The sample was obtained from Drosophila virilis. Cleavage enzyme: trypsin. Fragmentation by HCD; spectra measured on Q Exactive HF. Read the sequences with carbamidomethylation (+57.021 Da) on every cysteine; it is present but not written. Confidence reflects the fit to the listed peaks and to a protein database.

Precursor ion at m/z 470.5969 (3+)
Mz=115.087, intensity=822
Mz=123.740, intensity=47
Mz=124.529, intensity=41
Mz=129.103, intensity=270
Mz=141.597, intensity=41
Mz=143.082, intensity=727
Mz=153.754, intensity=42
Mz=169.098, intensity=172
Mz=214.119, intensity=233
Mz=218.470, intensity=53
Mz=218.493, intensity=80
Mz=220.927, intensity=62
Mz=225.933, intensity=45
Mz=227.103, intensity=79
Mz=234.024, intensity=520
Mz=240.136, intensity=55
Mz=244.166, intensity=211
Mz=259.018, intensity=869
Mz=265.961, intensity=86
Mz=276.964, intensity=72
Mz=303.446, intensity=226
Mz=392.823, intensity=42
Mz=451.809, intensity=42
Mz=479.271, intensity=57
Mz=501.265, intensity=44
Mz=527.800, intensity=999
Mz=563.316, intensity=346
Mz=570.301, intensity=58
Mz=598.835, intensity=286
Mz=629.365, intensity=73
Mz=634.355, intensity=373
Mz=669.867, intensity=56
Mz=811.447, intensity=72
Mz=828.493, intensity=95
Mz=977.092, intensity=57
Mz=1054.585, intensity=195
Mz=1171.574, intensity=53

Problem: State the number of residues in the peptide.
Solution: Number of residues: 14.

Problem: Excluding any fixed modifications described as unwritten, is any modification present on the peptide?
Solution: No, none.

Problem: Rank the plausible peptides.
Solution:
1. AAAAAPEAKKEQPK | 99%

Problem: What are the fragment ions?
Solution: 244.166 = y2, 501.265 = y4, 629.365 = y5, 828.493 = y7, 479.271 = y8²⁺, 1054.585 = y9, 527.800 = y9²⁺, 563.316 = y10²⁺, 598.835 = y11²⁺, 634.355 = y12²⁺, 669.867 = y13²⁺, 143.082 = b2, 214.119 = b3, 129.103 = y1-H2O, 115.087 = a2, 169.098 = AP internal, 227.103 = PE internal, 240.136 = AAP internal

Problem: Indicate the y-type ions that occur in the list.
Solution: y2, y4, y5, y7, y8, y9, y10, y11, y12 and y13.

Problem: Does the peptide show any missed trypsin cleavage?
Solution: 2 altogether: after K9 and K10.